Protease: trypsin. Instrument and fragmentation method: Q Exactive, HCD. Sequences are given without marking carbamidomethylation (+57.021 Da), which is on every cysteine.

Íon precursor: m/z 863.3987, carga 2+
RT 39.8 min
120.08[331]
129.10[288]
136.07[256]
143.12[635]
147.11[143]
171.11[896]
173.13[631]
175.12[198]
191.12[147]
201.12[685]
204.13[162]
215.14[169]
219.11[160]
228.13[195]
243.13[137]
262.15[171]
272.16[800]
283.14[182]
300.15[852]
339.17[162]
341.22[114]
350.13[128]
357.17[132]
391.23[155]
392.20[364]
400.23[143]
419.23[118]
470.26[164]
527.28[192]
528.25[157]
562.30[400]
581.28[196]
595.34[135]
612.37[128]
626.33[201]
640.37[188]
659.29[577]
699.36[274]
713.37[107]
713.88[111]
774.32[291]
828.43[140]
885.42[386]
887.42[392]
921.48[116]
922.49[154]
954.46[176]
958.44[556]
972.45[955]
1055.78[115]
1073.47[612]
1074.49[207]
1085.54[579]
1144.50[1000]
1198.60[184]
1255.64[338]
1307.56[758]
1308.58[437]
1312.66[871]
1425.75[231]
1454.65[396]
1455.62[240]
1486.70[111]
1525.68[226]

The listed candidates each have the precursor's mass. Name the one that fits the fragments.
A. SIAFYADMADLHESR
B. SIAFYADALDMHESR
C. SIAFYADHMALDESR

SIAFYADALDMHESR, labeled B. b and y ions that find a matching peak: 12 for A, 15 for B and 11 for C.

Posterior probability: 99%
Annotated peaks:
- y1, 175.12
- y2, 262.15
- y4, 528.25
- y5, 659.29
- y6, 774.32
- y7, 887.42
- y8, 958.44
- y9, 1073.47
- y10, 1144.50
- y11, 1307.56
- y12, 1454.65
- y13, 1525.68
- b2, 201.12
- b3, 272.16
- b4, 419.23
- a2, 173.13
- a4, 391.23
- internal YAD, 350.13
- imm F, 120.08
- imm Y, 136.07
Probable second peptide in the scan: AVELGGLISGEHGIGMGK, 2+, precursor 862.95. Ions: y1 147.11, b2 171.11, y2 204.13, b3 300.15, y4 392.20, b5 470.26, b6 527.28, y6 562.30, y7 699.36, y9 885.42, y10 972.45, y11 1085.54, y13 1255.64, y14 1312.66, y15 1425.75